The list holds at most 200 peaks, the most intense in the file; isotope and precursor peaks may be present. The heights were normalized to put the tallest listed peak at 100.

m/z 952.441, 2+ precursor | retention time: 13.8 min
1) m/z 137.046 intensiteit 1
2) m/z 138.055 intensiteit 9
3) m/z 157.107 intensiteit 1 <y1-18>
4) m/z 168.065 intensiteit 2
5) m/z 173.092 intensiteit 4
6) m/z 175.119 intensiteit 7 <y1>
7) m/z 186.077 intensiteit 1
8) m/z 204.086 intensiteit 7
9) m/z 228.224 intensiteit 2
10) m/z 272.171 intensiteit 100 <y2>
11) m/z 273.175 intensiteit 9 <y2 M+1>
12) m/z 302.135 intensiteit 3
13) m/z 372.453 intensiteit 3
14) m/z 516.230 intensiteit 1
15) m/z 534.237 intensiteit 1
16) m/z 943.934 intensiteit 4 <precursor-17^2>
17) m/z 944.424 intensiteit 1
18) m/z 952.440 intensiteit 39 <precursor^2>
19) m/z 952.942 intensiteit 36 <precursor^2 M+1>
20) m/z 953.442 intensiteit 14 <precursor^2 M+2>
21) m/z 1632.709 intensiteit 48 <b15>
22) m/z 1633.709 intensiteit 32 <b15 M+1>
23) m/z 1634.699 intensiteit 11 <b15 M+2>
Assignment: (+42.01)-M(+15.99)SEAALTPAFEEPEAPR (60%); else other (40%)
Precursor neutral mass: 1902.867 Da

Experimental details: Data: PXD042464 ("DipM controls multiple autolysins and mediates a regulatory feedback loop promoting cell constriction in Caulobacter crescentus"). The specimen is from Caulobacter vibrioides. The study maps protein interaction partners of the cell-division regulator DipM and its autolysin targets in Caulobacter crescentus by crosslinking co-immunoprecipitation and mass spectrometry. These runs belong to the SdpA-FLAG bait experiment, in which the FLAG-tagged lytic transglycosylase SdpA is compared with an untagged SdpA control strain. Sample details: strain: NA1000 derivative; material: cells; extract: anti-FLAG co-immunoprecipitation after formaldehyde crosslinking. Cleavage enzyme: trypsin. Spectra were acquired by HCD fragmentation; the instrument was Q Exactive Plus.